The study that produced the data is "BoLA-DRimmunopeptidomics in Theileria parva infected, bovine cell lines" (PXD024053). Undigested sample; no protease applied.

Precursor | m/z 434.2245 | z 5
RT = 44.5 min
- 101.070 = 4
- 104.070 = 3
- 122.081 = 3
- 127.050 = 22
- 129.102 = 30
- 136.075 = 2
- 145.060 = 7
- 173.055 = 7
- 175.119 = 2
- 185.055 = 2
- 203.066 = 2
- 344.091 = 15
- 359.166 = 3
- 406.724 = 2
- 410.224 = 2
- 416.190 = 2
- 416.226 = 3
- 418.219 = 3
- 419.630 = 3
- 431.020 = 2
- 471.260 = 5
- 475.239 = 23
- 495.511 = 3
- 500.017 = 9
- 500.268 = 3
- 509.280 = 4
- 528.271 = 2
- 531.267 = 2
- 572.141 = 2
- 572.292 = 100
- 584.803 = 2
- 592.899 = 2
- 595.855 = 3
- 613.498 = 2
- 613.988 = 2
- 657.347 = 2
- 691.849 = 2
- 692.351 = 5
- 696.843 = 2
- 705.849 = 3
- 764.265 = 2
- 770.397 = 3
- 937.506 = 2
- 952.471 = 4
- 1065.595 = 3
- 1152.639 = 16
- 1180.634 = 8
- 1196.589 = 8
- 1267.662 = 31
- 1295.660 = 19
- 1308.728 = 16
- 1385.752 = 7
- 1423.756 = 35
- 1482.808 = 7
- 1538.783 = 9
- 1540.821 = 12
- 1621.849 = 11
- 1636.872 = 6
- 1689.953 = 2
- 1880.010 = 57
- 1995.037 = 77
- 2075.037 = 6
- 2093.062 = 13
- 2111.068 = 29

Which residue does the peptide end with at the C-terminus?
R, that is, arginine.

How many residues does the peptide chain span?
It has 19 residues.

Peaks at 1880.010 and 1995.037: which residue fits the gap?
The separation is 115.027, consistent with aspartate (D) at residue mass 115.027.

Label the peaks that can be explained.
175.119 → y1
418.219 → y3
475.239 → y4
572.292 → y5
1385.752 → y11
1482.808 → y12
1636.872 → y14
1880.010 → y16
1995.037 → y17
173.055 → b2
145.060 → a2
185.055 → int(DS-H2O)
203.066 → int(DS)
359.166 → int(DSR)

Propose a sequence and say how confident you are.
GDDSRPGPWRPFVKPGGWR (prob. 0.99)

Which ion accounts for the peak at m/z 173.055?
You are looking at b2 at m/z 173.055, which corresponds to the first 2 residues (GD), charge 1+.

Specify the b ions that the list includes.
b2.

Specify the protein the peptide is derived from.
Eukaryotic translation initiation factor 3 subunit A (EIF3A, A0AAA9S6A7), residues 1140 to 1158.

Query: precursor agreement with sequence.
theoretical_mz=434.2247; error=-0.5 ppm.